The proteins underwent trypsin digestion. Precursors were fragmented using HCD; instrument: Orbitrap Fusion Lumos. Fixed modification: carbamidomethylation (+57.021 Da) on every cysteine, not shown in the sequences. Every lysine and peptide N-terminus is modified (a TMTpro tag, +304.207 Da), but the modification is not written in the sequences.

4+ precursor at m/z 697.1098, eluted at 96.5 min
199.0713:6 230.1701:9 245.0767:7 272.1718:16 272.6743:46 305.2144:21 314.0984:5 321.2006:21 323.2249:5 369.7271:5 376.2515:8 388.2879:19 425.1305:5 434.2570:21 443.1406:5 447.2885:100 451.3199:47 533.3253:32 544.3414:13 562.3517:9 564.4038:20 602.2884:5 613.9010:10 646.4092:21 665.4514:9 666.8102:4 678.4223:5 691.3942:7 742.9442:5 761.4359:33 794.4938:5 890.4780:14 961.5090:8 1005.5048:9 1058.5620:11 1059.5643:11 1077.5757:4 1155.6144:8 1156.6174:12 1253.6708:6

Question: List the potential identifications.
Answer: EVLDEDT[Phospho]DEEKETLK (99%)

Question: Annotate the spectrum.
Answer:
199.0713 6 unassigned
230.1701 9 unassigned
245.0767 7 unassigned
272.1718 16 unassigned
272.6743 46 unassigned
305.2144 21 intact tag
314.0984 5 unassigned
321.2006 21 unassigned
323.2249 5 unassigned
369.7271 5 unassigned
376.2515 8 unassigned
388.2879 19 unassigned
425.1305 5 unassigned
434.2570 21 b1
443.1406 5 unassigned
447.2885 100 unassigned
451.3199 47 y1
533.3253 32 b2
544.3414 13 unassigned
562.3517 9 unassigned
564.4038 20 y2
602.2884 5 unassigned
613.9010 10 y5²⁺
646.4092 21 b3
665.4514 9 y3
666.8102 4 unassigned
678.4223 5 y6²⁺
691.3942 7 internal-EEK
742.9442 5 y7²⁺
761.4359 33 b4
794.4938 5 y4
890.4780 14 b5
961.5090 8 unassigned
1005.5048 9 b6
1058.5620 11 unassigned
1059.5643 11 unassigned
1077.5757 4 unassigned
1155.6144 8 unassigned
1156.6174 12 unassigned
1253.6708 6 unassigned

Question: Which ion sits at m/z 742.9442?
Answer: The identity of the m/z 742.9442 peak is y7²⁺: the last 7 residues (EEKETLK), charge 2+.

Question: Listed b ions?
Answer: b1, b2, b3, b4, b5 and b6.

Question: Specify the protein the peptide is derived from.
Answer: Rab GTPase-activating protein 1 (RABGAP1, Q9Y3P9), residues 990 to 1004.

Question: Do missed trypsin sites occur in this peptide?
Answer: Number missed: 1, directly after K11.